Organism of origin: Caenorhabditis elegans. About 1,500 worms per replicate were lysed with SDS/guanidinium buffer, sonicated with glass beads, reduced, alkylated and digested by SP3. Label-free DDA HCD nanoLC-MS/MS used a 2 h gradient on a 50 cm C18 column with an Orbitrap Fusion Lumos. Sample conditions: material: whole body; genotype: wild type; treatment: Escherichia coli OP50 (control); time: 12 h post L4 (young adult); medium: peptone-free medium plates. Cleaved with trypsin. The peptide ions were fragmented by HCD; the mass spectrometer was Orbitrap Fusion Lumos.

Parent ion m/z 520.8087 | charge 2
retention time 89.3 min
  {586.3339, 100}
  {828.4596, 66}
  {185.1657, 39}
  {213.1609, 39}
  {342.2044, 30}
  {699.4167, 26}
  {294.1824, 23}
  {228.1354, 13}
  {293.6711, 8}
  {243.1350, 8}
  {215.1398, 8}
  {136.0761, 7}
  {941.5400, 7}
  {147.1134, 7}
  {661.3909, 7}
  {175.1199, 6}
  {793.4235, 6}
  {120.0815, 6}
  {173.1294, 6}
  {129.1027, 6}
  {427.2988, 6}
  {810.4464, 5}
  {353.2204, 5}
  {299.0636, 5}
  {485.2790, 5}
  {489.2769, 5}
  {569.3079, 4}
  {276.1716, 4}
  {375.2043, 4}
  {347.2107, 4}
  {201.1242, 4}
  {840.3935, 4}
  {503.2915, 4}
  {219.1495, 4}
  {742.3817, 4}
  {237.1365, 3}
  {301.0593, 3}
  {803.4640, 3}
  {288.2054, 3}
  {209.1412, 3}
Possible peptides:
#1 VLEIPSNIR | 99%
Chemical formula: C46H81N13O14; Mass error: +0.2 ppm; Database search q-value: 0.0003; Source protein: WD_REPEATS_REGION domain-containing protein (CELE_F49D11.10, A7DT40); Observed mass: 1039.603 Da
Identified fragments: 175.1199: y1+, 185.1657: a2+, 213.1609: b2+, 215.1398: int(LE-CO), 228.1354: int(NI), 243.1350: int(LE), 288.2054: y2+, 293.6711: y5++, 342.2044: b3+, 489.2769: y4+, 569.3079: y5-NH3+, 586.3339: y5+, 699.4167: y6+, 810.4464: y7-H2O+, 828.4596: y7+, 941.5400: y8+